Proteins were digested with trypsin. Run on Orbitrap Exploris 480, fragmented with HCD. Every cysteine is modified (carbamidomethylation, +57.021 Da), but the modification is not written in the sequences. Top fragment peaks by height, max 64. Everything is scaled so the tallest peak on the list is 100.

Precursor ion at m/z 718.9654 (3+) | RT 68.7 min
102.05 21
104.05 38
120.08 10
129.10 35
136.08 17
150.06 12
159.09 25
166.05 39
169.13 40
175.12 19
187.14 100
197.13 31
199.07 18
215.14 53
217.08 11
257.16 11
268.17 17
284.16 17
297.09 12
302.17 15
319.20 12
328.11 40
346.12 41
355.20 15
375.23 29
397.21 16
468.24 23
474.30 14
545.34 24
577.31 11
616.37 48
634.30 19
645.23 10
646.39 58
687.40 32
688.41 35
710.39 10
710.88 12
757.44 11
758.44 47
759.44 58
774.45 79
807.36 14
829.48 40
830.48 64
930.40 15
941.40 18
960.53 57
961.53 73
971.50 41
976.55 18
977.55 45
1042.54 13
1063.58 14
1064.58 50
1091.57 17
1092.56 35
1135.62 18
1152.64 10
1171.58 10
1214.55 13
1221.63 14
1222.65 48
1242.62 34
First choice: KEDKPEMPMGAPGMGGMGGMM[Oxidation] (prob. 45%) or KEDKPEMPMGAPGMGGMGGM[Oxidation]M (prob. 15%)
Too few site-determining ions to place the modification firmly.
Neutral mass: 2153.874 Da
Labelled peaks (best match):
- imm(E), 102.05
- imm(M), 104.05
- y1, 166.05
- y2, 297.09
- b16++, 807.36
- b11, 1214.55
Likely co-fragmented peptide: ESEMWQTAVTVR, 2+, precursor 718.85. Ions: y1 175.12, b2 217.08, b3 346.12, y3 375.23, y4 474.30, y5 545.34, y6 646.39, y7 774.45, y8 960.53, y9 1091.57